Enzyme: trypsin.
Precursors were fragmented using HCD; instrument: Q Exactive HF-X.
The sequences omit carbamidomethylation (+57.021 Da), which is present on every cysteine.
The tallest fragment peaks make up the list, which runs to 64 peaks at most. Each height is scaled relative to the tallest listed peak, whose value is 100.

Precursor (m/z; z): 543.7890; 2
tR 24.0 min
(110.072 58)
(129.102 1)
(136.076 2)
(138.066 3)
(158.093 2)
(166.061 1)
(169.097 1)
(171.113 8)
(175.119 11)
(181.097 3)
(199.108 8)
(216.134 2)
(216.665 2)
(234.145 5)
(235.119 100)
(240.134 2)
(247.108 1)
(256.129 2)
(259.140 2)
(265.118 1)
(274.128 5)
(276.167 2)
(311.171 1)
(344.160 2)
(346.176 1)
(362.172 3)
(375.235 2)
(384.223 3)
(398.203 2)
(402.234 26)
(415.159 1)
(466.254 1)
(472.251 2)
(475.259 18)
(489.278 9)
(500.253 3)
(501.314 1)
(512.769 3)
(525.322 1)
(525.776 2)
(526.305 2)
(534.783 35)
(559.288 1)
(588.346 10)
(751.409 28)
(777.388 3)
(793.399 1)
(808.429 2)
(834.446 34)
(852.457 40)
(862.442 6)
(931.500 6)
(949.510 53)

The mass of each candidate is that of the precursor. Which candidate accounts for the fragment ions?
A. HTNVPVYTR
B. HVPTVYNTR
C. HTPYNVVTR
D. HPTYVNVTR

The answer is D, HPTYVNVTR. Series b and y, matched ions: 4 for A, 4 for B, 7 for C and 10 for D.

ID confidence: 99%
Peak assignments: b2 (235.119), immonium H (110.072), y8 (949.510), y7 (852.457), precursor-H2O^2 (534.783), y7-H2O (834.446), y6 (751.409), y8^2 (475.259), y1 (175.119), y5 (588.346), y4 (489.278), int PT-CO (171.113), int PT (199.108), y8-H2O (931.500), int PTY (362.172), int PT-H2O (181.097), y2-NH3 (259.140), y2 (276.167), int PTY-H2O (344.160), immonium Y (136.076), y3 (375.235), y4-NH3 (472.251), y1-NH3 (158.093), int TY-H2O (247.108), int TY (265.118), y8-H2O^2 (466.254), b7-H2O (793.399)